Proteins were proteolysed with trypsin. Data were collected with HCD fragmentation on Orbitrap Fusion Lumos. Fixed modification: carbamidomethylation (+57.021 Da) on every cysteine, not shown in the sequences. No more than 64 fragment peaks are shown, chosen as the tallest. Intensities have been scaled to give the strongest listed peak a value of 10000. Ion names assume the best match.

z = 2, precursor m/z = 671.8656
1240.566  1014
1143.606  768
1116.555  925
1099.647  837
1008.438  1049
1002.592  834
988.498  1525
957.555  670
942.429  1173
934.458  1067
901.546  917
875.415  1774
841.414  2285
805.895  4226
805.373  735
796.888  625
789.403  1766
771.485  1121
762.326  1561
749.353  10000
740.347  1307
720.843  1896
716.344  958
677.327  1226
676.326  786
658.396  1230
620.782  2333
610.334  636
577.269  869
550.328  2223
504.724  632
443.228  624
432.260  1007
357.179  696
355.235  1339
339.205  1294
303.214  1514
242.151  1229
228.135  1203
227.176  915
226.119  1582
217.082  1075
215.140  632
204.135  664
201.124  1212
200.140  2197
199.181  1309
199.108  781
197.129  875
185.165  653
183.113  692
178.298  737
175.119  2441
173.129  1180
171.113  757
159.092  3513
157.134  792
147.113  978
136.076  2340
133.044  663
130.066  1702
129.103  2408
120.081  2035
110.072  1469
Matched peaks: y1 +R at 175.119 | y6 at 762.326 | y7 +I at 875.415 | y8 +L at 988.498 | y9 +Q at 1116.555 | b2 +IL at 227.176 | b3 +Q at 355.235 | a2 at 199.181
Best candidate: ILQLIEEAEER
Conf.: fairly high
Modifications: none; Chemical formula: C58H99N15O21; Calculated mass: 1341.7140 Da; Mass error: +2.0 ppm; Order not fixed by the main ion series: E6-E10